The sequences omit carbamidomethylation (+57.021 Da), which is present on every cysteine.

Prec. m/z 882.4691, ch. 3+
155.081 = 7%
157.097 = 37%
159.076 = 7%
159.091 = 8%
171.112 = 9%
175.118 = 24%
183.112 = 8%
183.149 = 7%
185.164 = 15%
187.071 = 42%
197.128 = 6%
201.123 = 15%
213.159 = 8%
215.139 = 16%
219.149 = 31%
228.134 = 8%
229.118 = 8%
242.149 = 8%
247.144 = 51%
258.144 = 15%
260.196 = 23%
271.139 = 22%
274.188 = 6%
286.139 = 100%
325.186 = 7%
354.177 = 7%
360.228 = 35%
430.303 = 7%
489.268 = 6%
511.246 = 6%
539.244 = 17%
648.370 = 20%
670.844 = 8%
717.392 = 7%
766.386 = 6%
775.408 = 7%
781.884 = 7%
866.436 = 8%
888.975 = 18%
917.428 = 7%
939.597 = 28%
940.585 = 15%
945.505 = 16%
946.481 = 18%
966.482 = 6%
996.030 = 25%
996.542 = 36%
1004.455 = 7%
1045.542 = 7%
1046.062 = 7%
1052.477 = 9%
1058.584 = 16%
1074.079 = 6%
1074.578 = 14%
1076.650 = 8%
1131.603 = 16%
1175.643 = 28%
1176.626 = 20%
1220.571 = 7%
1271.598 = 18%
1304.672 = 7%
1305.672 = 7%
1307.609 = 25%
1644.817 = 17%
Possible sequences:
1) VGEVNGVTIIDDYGHHPVEIAAVLK - probable
Modifications: none | Monoisotopic mass: 2644.3861 Da | Backbone bonds with an ion: 11 of 24 | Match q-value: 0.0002 | Protein's organism: Ruegeria pomeroyi | Precursor neutral mass: 2644.385 Da | Residues the ladder does not order: V1-G2, V4-N5, G6-V7, I10-D12, Y13-H15, P17-A21, A22-V23, L24-K25
Peaks accounted for: 157.097 [b2]; 242.149 [internal AAV]; 258.144 [a3]; 260.196 [y2]; 271.139 [internal VNG]; 286.139 [b3]; 430.303 [y4]; 539.244 [b6-NH3]; 717.392 [y13(2+)]; 888.975 [y16(2+)]; 939.597 [y9]; 945.505 [y17(2+)]; 996.030 [y18(2+)]; 1074.079 [y20(2+)]; 1074.578 [y20(2+) 13C]; 1076.650 [y10]

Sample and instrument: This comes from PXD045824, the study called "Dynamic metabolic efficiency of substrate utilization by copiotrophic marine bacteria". The study covers Alteromonas macleodii and Ruegeria pomeroyi DSS-3. Recorded for this sample: strain: DSS-3; material: cells; medium: acetate. Digest: trypsin. What were the spectra measured on? Orbitrap Fusion.